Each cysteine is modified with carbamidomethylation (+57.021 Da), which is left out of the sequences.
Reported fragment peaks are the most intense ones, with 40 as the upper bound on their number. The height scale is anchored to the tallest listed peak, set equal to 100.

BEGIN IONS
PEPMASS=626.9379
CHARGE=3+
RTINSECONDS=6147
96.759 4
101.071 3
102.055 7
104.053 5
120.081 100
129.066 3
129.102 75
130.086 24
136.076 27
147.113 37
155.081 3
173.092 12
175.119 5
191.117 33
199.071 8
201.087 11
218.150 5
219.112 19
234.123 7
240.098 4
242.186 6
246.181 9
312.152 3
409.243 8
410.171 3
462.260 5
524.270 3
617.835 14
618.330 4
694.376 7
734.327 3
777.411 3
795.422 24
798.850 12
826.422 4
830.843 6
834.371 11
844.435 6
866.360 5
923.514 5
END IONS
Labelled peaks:
147.113	y1
830.843	y14(2+)
866.360	y15(2+)
219.112	b2
129.102	y1-18
130.086	y1-17
798.850	y14-64(2+)
834.371	y15-64(2+)
191.117	a2
173.092	AE-28 internal
201.087	AE internal
101.071	Q immonium
102.055	E immonium
104.053	M immonium
120.081	F immonium
136.076	Y immonium
Candidates, best first:
- FAEQAERYDDM(ox)AASMK	possible
- FAEQAERYDDMAASM(ox)K	unlikely
The fragments leave the site open.
Apparently also in the isolation window: ESLKTAVDYVK, charge 2, m/z 626.84; its peaks: y2 246.181, y3 409.243, y4 524.270, y6 694.376, y7 795.422, y8 923.514

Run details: Sample organism: Trichoplax sp. H2. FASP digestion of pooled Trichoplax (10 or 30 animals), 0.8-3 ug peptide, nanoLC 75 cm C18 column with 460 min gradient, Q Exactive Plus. Conditions of this sample: material: whole animals. Digestion protease: trypsin. Note that fragmentation was by HCD.